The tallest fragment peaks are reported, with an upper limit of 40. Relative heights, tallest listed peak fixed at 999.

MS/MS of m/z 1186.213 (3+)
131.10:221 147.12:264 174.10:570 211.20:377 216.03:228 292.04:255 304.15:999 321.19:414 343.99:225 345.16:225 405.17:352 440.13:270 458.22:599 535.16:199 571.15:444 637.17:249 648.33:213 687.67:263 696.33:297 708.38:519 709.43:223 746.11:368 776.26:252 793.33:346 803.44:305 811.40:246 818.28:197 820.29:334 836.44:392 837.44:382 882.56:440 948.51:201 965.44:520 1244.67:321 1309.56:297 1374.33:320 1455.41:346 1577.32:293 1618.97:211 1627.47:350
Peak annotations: y1 +K at 147.12, y3 +SS at 321.19, y4 +H at 458.22, y6 +HL at 708.38, y7 +Q at 836.44, y8 +E at 965.44, y12^2 at 696.33, y13^2 +V at 746.11, y14^2 +D at 803.44, y16^2 +SA at 882.56, y22^2 at 1244.67, y23^2 +E at 1309.56, y25^2 +YE at 1455.41, y28^2 +TDQ at 1627.47, b2 +LW(kyn) at 304.15, b3 +T at 405.17, b5 +DQ at 648.33, b6 +Y at 811.40, b8^2 +EE at 535.16, b27^2 at 1618.97, y2-18 at 216.03, y4-18 at 440.13, y8-17 at 948.51, y17-18^3 at 637.17, b6-18 at 793.33, y6 13C at 709.43
Leading candidate: LW(kyn)TDQYEEAFTNQYSADVQNALEQHLHSSK (0.85)
Modifications: oxidation to kynurenine on W2; Chemical formula: C155H226N42O55; Share of listed intensity explained: 68%; Cleavages seen: 16 of 29; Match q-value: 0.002; Precursor neutral mass: 3555.617 Da; Order not fixed by the main ion series: L1-W2, D4-Q5, A9-Y14, S15-A16, Q19-L22, H25-L26

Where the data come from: Digestion: trypsin. The fragmentation method was HCD. The fragment scans are low resolution (about ±0.5 m/z).